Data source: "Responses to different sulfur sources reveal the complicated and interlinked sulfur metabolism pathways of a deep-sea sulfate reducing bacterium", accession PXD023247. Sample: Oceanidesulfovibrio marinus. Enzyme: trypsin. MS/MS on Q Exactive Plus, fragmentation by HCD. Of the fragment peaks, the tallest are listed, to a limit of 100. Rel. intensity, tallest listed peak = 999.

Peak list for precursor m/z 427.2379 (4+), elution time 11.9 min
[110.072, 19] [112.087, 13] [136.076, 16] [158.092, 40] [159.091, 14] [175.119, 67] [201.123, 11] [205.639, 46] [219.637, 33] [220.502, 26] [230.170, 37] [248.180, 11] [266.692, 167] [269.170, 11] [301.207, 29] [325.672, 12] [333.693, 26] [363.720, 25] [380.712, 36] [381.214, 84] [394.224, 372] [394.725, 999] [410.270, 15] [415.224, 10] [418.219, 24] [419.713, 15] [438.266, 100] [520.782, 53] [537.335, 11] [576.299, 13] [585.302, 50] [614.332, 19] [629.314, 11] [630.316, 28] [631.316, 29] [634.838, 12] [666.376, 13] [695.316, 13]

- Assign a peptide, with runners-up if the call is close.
  [TMT6plex]-AHVEYETDK[TMT6plex]R
Certainty: 99%

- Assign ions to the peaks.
  175.119 [y1], 266.692 [y2++], 520.782 [y6++], 585.302 [y7++], 634.838 [y8++], 301.207 [b1], 438.266 [b2], 219.637 [b2++], 537.335 [b3], 269.170 [b3++], 666.376 [b4], 333.693 [b4++], 415.224 [b5++], 158.092 [y1-NH3], 576.299 [y7-H2O++], 410.270 [a2], 110.072 [immonium H], 112.087 [immonium R-NH3], 136.076 [immonium Y], 230.170 [tag ion]

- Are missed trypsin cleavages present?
  After K9; 1 in total.

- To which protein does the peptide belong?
  Elongation factor Tu (tuf, A0ABX6NCX7), residues 66 to 75.

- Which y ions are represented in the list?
  y1, y2, y6, y7 and y8.

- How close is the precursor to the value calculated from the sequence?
  The calculated m/z is 427.2373, so the error is +1.4 ppm.